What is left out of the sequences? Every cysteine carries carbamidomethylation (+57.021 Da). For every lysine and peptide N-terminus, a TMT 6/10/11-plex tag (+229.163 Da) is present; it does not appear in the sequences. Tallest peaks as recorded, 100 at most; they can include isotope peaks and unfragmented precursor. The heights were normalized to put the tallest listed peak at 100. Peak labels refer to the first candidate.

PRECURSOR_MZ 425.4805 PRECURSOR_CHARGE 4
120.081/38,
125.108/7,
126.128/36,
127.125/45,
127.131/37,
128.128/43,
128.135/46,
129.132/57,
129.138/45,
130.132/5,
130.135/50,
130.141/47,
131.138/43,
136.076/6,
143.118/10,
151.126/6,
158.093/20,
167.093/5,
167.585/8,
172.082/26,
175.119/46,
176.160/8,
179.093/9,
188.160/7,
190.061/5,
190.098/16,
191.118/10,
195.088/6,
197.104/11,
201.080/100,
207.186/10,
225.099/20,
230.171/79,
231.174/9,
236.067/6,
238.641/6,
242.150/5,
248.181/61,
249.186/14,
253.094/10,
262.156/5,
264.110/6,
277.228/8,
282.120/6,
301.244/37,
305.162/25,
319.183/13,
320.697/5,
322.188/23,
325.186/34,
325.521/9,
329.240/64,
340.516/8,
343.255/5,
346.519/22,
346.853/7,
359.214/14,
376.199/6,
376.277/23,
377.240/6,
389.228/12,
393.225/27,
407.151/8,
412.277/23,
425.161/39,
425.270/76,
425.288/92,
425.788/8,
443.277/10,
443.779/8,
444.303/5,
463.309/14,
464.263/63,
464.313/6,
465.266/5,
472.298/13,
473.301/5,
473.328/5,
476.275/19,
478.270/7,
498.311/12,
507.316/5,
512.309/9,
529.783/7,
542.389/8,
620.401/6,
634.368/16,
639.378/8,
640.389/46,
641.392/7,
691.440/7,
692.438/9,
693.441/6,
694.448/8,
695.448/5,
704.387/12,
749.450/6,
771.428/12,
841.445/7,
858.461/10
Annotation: 175.12 y1 +R, 322.19 y2 +F, 393.23 y3 +A, 464.26 y4 +A, 634.37 y6 +GL, 771.43 y7 +H, 858.46 y8 +S, 329.24 b1 +V, 476.28 b2 +M[+15.9949], 704.39 b4 +LD, 841.45 b5 +H, 158.09 y1-NH3, 305.16 y2-NH3, 376.20 y3-NH3, 412.28 b2-CH4SO, 640.39 b4-CH4SO, 301.24 a1, 242.15 int(GLA), 264.11 int(SHG-H2O), 282.12 int(SHG), 120.08 immonium F, 230.17 intact tag, 126.13 reporter, 127.13 reporter, 127.13 reporter, 128.13 reporter, 128.14 reporter, 129.13 reporter, 129.14 reporter, 130.13 reporter, 130.14 reporter, 130.14 reporter, 131.14 reporter, 231.17 intact tag iso1, 465.27 y4 iso1, 641.39 b4-CH4SO iso1
Best hit: VM[+15.9949]LDHSHGLAAFR
How sure: 99%
Calculated monoisotopic mass: 1697.8874 Da | Explained intensity: 53% | Protein match: Gamma-glutamylaminecyclotransferase (Ggact, Q923B0) | Organism: Mus musculus | Precursor neutral mass: 1697.893 Da | Residues the ladder does not order: L3-D4, G8-L9

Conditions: Sample from Mus musculus. Conditions of this sample: material: spinal cord, Triton X-100 insoluble fraction; extract: 0.5% Triton X-100 insoluble fraction. Enzyme used for proteolysis: trypsin. Note that the instrument was Orbitrap Fusion Lumos.